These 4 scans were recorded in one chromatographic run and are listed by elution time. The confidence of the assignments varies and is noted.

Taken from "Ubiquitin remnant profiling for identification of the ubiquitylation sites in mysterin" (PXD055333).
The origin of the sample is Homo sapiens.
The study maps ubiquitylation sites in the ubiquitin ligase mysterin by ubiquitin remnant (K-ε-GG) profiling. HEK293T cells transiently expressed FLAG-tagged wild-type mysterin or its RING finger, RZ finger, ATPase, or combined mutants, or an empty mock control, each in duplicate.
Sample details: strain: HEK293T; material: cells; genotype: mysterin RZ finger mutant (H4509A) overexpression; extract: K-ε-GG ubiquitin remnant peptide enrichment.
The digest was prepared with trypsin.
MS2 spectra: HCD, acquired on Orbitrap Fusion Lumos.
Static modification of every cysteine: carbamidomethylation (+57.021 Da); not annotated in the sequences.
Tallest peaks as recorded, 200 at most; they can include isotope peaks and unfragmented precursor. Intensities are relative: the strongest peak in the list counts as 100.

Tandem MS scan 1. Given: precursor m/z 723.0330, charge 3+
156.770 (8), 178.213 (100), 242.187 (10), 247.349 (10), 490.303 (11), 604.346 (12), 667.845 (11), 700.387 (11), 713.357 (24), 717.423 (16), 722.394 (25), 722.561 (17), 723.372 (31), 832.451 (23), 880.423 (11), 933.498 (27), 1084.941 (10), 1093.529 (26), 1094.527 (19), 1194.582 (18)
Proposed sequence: LKTEK(+114.04)QMTCTDINTLTR, 0.90; alternatively LK(+114.04)TEKQMTCTDINTLTR, 0.10
The peaks do not settle the modification site.
Formula: C88H155N27O32S2
Ion assignments for the first candidate: 933.498 (y8), 1093.529 (y9), 832.451 (y7), 1094.527 (y9 isotope), 1194.582 (y10), 717.423 (y6), 604.346 (y5), 490.303 (y4), 700.387 (y6-NH3), 242.187 (b2)

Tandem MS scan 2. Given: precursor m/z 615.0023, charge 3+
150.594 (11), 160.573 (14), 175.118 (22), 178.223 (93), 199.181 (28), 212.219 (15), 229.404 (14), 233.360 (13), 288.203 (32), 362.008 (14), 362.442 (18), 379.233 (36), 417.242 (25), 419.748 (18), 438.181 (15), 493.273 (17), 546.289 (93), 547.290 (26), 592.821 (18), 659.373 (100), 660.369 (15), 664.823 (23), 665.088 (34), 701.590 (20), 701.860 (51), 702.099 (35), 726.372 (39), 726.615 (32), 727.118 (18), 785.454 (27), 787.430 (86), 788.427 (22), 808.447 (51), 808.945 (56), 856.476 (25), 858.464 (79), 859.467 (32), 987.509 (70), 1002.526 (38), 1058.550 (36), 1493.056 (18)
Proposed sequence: K(+114.04)AETKLAEAQIEELR, 0.55; alternatively KAETK(+114.04)LAEAQIEELR, 0.40
The peaks do not settle the modification site.
Ion assignments for the first candidate: 659.373 (y5), 546.289 (y4), 787.430 (y6), 858.464 (y7), 987.509 (y8), 1058.550 (y9), 288.203 (y2), 859.467 (y7 isotope), 785.454 (b6), 547.290 (y4 isotope), 417.242 (y3), 856.476 (b7), 788.427 (y6 isotope), 175.118 (y1), 592.821 (b10++), 419.748 (b7-H2O++), 493.273 (b8++)

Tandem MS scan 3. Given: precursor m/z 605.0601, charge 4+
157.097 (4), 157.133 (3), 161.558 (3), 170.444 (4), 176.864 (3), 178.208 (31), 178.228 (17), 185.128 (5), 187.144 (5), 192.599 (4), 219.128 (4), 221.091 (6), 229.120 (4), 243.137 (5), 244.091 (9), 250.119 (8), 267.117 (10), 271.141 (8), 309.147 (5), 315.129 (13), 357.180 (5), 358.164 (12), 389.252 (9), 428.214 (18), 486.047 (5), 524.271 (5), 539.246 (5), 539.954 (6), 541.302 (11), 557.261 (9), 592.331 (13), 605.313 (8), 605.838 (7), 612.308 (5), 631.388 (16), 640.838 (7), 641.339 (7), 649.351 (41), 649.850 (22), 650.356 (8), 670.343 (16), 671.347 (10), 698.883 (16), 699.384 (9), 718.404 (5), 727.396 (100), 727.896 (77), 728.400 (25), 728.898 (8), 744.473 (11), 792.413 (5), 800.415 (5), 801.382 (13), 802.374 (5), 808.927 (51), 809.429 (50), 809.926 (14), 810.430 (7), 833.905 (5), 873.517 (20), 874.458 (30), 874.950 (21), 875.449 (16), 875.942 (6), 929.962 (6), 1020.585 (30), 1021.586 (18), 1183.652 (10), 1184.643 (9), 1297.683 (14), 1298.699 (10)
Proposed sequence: IAQDLEMYGVNYFEIKNK(+114.04)K, 0.60; alternatively IAQDLEMYGVNYFEIK(+114.04)NKK, 0.35
The peaks do not settle the modification site.
Ion assignments for the first candidate: 727.396 (y11++), 727.896 (y11++ isotope), 808.927 (y12++), 809.429 (y12++ isotope), 649.351 (y9++), 1020.585 (y7), 874.458 (y13++), 728.400 (y11++ 2nd isotope), 649.850 (y9++ isotope), 873.517 (y6), 428.214 (b4), 1021.586 (y7 isotope), 670.343 (b6), 698.883 (y10++), 631.388 (y4), 1297.683 (y9), 809.926 (y12++ 2nd isotope), 592.331 (y8++), 315.129 (int(AQD)), 801.382 (b7), 358.164 (int(DLE)), 541.302 (b5), 744.473 (y5), 671.347 (b6 isotope), 1183.652 (y8), 389.252 (y2), 699.384 (y10++ isotope), 244.091 (int(QD)), 728.898 (y11++ 3rd isotope), 271.141 (int(GVN)), 650.356 (y9++ 2nd isotope), 640.838 (y9-NH3++), 810.430 (y12++ 3rd isotope), 641.339 (y9-NH3++ isotope), 929.962 (y14-H2O++), 221.091 (int(YG)), 800.415 (y12-NH3++), 524.271 (b5-NH3), 185.128 (b2), 357.180 (int(QDL)), 229.120 (int(DL)), 157.097 (int(GV)), 157.133 (a2)

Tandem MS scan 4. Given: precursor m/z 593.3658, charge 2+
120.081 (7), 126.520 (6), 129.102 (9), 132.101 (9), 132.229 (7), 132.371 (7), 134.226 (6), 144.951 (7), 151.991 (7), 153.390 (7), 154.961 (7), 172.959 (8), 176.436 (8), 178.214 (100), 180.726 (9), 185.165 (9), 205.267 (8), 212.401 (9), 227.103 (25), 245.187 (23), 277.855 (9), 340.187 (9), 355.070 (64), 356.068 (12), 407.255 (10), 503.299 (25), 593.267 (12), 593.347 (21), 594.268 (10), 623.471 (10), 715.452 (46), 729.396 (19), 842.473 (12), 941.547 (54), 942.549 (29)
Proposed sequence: K(+114.04)RRLCLLL, 0.90
Formula: C51H96N18O12S
Ion assignments: 941.547 (b6), 942.549 (b6 isotope), 245.187 (y2), 132.101 (y1)